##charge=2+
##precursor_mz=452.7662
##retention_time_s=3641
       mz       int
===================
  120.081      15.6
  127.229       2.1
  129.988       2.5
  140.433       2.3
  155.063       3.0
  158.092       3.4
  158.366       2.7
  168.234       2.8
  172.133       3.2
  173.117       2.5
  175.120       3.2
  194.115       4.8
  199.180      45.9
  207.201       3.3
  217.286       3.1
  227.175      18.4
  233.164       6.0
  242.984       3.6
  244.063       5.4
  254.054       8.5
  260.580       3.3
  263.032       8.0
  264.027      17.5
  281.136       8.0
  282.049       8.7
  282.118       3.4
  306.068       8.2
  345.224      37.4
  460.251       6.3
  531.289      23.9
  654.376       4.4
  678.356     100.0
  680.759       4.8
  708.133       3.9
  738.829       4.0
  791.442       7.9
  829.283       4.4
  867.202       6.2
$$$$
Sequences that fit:
1. LLFADGIR | secure
Chemical formula: C42H69N11O11
Calculated mass: 903.5178 Da
Mass error: +0.0 ppm
Intensity explained: 65%
Bonds covered: 6 of 7
Source protein: Polyamine aminopropyltransferase (speE, A0A2K8U6U7)
Position in protein: 137-144
Taxon: Candidatus Thiodictyon
Residues whose order the peaks leave open: G6-I7
Ion assignments:
* 175.120 = y1
* 345.224 = y3
* 460.251 = y4
* 531.289 = y5
* 678.356 = y6
* 791.442 = y7
* 227.175 = b2
* 158.092 = y1-NH3
* 199.180 = a2
* 120.081 = F immonium

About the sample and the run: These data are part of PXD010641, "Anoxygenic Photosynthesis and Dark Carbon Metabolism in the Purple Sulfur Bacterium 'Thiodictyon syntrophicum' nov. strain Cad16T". Sample source (organism): Candidatus Thiodictyon syntrophicum str. Cad16. Conditions of this sample: strain: Cad16T; genome: GCA_002813775.1; material: cells from in situ dialysis bag culture; medium: autotrophic Pfennig's medium II; setting: Lake Cadagno chemocline, in situ. The peptides come from proteins digested with trypsin. How were the spectra acquired? On Q Exactive, using HCD.